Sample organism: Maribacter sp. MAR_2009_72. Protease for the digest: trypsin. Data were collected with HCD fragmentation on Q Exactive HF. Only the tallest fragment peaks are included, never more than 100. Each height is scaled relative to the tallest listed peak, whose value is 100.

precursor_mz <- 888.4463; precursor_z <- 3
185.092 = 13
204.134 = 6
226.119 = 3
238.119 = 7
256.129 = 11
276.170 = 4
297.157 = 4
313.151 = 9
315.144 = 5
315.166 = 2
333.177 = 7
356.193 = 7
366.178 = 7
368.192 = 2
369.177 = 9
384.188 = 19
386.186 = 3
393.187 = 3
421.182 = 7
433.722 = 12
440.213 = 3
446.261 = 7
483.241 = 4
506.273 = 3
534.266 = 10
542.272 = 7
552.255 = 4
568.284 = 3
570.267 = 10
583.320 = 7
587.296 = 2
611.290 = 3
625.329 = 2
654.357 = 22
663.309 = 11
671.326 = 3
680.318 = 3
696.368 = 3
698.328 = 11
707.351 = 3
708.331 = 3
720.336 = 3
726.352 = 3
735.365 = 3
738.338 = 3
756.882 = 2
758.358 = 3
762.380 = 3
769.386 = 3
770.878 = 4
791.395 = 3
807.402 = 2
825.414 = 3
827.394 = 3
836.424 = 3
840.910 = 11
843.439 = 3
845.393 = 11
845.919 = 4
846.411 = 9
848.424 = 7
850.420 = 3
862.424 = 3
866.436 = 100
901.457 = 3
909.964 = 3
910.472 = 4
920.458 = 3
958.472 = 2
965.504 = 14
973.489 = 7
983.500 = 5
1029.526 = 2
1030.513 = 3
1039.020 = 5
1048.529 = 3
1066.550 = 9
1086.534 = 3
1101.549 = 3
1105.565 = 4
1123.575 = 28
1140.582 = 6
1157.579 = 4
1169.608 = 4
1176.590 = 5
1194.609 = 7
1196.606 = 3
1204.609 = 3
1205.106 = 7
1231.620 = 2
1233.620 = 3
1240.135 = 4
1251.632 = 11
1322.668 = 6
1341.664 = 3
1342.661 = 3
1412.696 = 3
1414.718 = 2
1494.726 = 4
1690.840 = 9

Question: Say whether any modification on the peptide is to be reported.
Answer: No modifications to list.

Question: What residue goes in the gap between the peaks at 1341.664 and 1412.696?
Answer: For a gap of 71.032, the match is alanine (A), with residue mass 71.037.

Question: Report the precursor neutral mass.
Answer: 2662.317 Da = 3 × (m/z − 1.00728).

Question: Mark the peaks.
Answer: 204.134 = y2; 333.177 = y3; 446.261 = y4; 583.320 = y5; 654.357 = y6; 769.386 = y7; 866.436 = y8; 433.722 = y8 2+; 965.504 = y9; 1066.550 = y10; 1123.575 = y11; 1194.609 = y12; 1251.632 = y13; 1322.668 = y14; 1494.726 = y16; 1690.840 = y18; 845.919 = y18 2+; 909.964 = y19 2+; 983.500 = y20 2+; 1140.582 = y22 2+; 1204.609 = y24 2+; 185.092 = b2; 256.129 = b3; 313.151 = b4; 384.188 = b5; 570.267 = b6; 698.328 = b7; 845.393 = b8; 973.489 = b9; 1169.608 = b11; 1341.664 = b13; 1412.696 = b14; 735.365 = b15 2+; 770.878 = b16 2+; 315.166 = y3-H2O; 848.424 = y8-H2O; 1105.565 = y11-H2O; 1176.590 = y12-H2O; 1233.620 = y13-H2O; 901.457 = y19-NH3 2+; 1039.020 = y21-NH3 2+; 1231.620 = y25-NH3 2+; 238.119 = b3-H2O; 366.178 = b5-H2O; 552.255 = b6-H2O; 680.318 = b7-H2O; 726.352 = b15-H2O 2+; 840.910 = b18-H2O 2+; 356.193 = a5; 542.272 = a6; 226.119 = internal PAG; 276.170 = internal FK; 297.157 = internal PAGA; 315.144 = internal WQ; 369.177 = internal PVGD; 421.182 = internal PDAH; 440.213 = internal PVGDA; 534.266 = internal PDAHI; 611.290 = internal PAGAWQ; 663.309 = internal PDAHIE; 910.472 = y19 2+ M+1; 1205.106 = y24 2+ M+1; 1342.661 = b13 M+1

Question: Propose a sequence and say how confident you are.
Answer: SPAGAWQFKPVGDAGAGTVPDAHIEGK, 0.99

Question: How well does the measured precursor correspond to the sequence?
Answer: The error is +1.2 ppm, given a calculated m/z of 888.4453.

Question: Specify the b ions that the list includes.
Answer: b2, b3, b4, b5, b6, b7, b8, b9, b11, b13, b14, b15 and b16.

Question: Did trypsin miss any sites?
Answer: No site was missed.